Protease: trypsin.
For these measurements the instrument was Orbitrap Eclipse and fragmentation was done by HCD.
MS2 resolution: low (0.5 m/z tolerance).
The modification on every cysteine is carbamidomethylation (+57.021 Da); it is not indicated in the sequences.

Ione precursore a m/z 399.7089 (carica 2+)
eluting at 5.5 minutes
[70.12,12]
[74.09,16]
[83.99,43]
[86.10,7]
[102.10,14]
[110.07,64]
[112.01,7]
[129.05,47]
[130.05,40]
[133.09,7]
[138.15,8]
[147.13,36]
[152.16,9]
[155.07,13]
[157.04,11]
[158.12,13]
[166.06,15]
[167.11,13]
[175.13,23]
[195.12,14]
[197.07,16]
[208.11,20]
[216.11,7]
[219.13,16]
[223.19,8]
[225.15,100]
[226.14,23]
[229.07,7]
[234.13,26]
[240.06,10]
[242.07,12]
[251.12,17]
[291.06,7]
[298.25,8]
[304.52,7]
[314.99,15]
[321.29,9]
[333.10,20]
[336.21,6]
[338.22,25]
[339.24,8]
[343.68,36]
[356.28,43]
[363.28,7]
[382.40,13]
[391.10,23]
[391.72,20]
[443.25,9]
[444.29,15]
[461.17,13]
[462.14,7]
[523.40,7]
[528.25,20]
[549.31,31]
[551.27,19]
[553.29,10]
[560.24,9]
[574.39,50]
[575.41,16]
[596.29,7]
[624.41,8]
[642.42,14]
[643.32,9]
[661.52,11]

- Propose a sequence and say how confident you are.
    SHLQGEK	firm, 99%

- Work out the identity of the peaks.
  86.10 = imm(L/I) | 110.07 = imm(H) | 129.05 = y1-H2O | 147.13 = y1 | 197.07 = a2 | 225.15 = b2 | 333.10 = y3 | 338.22 = b3 | 356.28 = y6 2+ | 443.25 = y4-H2O | 461.17 = y4 | 523.40 = b5 | 574.39 = y5 | 575.41 = y5 13C

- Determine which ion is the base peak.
  That's b2 at m/z 225.15, in other words the first 2 residues (SH), charge 1+.

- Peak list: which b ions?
  b2, b3 and b5.

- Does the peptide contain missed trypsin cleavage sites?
  No missed sites.

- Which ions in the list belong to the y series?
  y1, y3, y4, y5 and y6.